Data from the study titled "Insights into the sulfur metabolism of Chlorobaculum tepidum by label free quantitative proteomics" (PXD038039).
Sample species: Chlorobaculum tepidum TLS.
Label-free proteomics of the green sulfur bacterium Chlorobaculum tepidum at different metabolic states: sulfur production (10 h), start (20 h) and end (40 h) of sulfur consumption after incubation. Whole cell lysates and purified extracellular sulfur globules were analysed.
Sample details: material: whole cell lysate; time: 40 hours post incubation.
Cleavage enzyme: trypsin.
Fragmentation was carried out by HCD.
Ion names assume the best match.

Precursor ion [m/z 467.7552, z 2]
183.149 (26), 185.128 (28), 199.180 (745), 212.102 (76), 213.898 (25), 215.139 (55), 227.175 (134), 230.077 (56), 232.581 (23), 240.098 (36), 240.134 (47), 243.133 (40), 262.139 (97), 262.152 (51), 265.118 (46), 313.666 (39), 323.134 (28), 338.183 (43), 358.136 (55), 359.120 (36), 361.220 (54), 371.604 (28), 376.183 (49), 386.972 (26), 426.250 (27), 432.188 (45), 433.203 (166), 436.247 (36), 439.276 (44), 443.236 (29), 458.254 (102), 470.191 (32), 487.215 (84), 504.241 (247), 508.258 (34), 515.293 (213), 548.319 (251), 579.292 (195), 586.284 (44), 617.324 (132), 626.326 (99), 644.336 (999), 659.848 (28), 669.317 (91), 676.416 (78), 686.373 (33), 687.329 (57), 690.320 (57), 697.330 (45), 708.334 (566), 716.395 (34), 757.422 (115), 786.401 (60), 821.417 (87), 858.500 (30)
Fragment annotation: 644.336 = y6-CH4SO; 199.180 = a2; 708.334 = y6; 515.293 = y5-CH4SO; 579.292 = y5; 227.175 = b2; 757.422 = y7-CH4SO; 821.417 = y7; 690.320 = y6-H2O; 361.220 = y3; 262.152 = y2; 508.258 = y4
Peptide call: LIEAM[Oxidation]VSR, probability 0.99
Elemental formula: C39H71N11O13S; Theoretical neutral mass: 933.4954 Da; Precursor error: +0.5 ppm; Explained intensity: 55%; Bond coverage: 6 of 7; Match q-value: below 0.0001; Protein: 4-hydroxybutyrate coenzyme A transferase (cat2, Q8KGD9); Location: 33-40; Protein's organism: Chlorobaculum tepidum; Precursor neutral mass: 933.496 Da